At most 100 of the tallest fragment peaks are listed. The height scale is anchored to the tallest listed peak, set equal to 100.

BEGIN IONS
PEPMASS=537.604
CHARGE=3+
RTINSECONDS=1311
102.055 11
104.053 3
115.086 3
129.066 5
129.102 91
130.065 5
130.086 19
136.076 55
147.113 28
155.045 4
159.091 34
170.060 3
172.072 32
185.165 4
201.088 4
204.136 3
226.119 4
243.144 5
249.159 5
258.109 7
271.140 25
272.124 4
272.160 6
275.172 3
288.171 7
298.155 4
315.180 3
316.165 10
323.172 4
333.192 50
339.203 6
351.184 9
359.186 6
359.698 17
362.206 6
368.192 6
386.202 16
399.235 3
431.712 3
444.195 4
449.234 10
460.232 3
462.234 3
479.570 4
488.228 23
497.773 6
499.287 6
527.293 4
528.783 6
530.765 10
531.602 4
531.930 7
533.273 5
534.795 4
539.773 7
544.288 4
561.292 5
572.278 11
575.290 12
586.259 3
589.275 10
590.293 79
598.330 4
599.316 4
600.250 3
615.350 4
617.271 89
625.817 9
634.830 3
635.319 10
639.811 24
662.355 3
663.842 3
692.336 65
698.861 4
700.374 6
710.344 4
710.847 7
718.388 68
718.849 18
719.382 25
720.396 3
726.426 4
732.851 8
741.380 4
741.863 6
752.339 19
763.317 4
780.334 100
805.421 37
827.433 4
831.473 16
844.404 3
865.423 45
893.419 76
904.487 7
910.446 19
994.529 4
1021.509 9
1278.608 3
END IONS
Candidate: RAMEEYIKGAEWK (prob. 0.99)
Chemical formula: C72H111N19O21S
Calculated monoisotopic mass: 1609.7923 Da
Share of listed intensity explained: 75%
Bond coverage: 11 of 12
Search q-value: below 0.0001
Organism: Akkermansia muciniphila
Stretches of unproven order: R1-A2
Matched peaks:
102.055 → imm. E
104.053 → imm. M
129.066 → int. GA
129.102 → y1-18
130.086 → y1-17
136.076 → imm. Y
147.113 → y1
159.091 → imm. W
201.088 → int. AE
258.109 → int. GAE
315.180 → y2-18
316.165 → y2-17
333.192 → y2
351.184 → y6-17^2
359.186 → b3
359.698 → y6^2
386.202 → int. KGAE
460.232 → a4
462.234 → y3
488.228 → b4
497.773 → y8^2
530.765 → b9-18^2
531.602 → parent-18^3
531.930 → parent-17^3
533.273 → y4
539.773 → b9^2
572.278 → y5-18
575.290 → b10^2
589.275 → a5
590.293 → y5
600.250 → b5-17
617.271 → b5
639.811 → b11^2
692.336 → y11^2
700.374 → y6-18
718.388 → y6
718.849 → y12-18^2
732.851 → b12^2
752.339 → a6
780.334 → b6
831.473 → y7
865.423 → a7
893.419 → b7
994.529 → y8
1021.509 → b8
1278.608 → b11
Likely co-fragmented peptide: GNVIGWSSAGK, 2+, precursor 538.28. Ions: b2 172.072, y2 204.136, b3 271.140, y3 275.172, y4 362.206, y5 449.234, y6 635.319, y8 805.421, y9 904.487

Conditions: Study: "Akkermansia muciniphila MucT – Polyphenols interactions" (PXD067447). organism=Akkermansia muciniphila ATCC BAA-835. The study examines how the gut bacterium Akkermansia muciniphila MucT adapts at the proteome level to dietary proanthocyanidins, with attention to iron acquisition and xenosiderophore uptake. Cultures were grown in basal medium with cranberry PACs, grape skin PACs, urolithin A or a vehicle control, in triplicate, and harvested after 12 and 21 hours. Conditions of this sample: strain: MucT (ATCC BAA-835); material: cells; medium: basal medium; treatment: vehicle control; time: 21 h. Proteolysis was carried out with trypsin. How were the spectra acquired? On Orbitrap Exploris 480, using HCD.